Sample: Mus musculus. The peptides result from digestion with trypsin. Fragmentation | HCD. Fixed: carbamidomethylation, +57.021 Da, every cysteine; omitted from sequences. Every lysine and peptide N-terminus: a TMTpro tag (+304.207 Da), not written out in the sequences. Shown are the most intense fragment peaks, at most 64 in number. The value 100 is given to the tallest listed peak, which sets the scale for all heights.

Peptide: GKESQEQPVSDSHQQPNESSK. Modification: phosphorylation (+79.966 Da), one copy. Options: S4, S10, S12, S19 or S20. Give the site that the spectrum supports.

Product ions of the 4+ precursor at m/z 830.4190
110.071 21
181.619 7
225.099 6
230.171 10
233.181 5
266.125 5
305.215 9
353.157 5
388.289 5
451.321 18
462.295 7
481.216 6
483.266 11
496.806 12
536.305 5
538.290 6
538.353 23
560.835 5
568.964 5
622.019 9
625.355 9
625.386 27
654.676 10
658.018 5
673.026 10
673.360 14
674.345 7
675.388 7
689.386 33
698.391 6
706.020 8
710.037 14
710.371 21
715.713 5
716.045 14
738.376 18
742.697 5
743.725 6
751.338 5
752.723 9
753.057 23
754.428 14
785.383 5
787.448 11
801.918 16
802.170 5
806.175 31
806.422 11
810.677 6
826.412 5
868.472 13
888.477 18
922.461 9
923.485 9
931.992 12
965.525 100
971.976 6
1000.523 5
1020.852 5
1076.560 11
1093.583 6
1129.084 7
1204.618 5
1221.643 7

The location is S4: GKES(+79.97)QEQPVSDSHQQPNESSK. What is seen for b6++ at 674.345, b7++ at 738.376 and y14++ at 922.461 fits S4 and does not fit S10. The ions b6++ at 674.345, b7++ at 738.376 and y14++ at 922.461 fit S4 and not S12. There is a fit between y3 at 625.386, b7++ at 738.376 and y6 at 965.525 and S4, and none between y3 at 625.386, b7++ at 738.376 and y6 at 965.525 and S19.

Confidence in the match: 0.98
Fragment ions:
110.071 Imm-H
225.099 int(SH)
266.125 int(HQ)
305.215 tag ion
353.157 int(SHQ)
451.321 y1
462.295 b3++
481.216 int(SHQQ)
483.266 y6++
496.806 b4-H3PO4++
538.290 y7-H2O++
538.353 y2
560.835 b5-H3PO4++
625.355 b6-H3PO4++
625.386 y3
674.345 b6++
689.386 b7-H3PO4++
738.376 b7++
742.697 b14+++
754.428 y4
785.383 b15+++
787.448 b9-H3PO4++
868.472 y5
888.477 b11-H3PO4++
922.461 y14++
931.992 b12-H3PO4++
965.525 y6
971.976 b12-H2O++
1000.523 b13-H3PO4++
1076.560 y7-NH3
1093.583 y7
1204.618 y8-NH3
1221.643 y8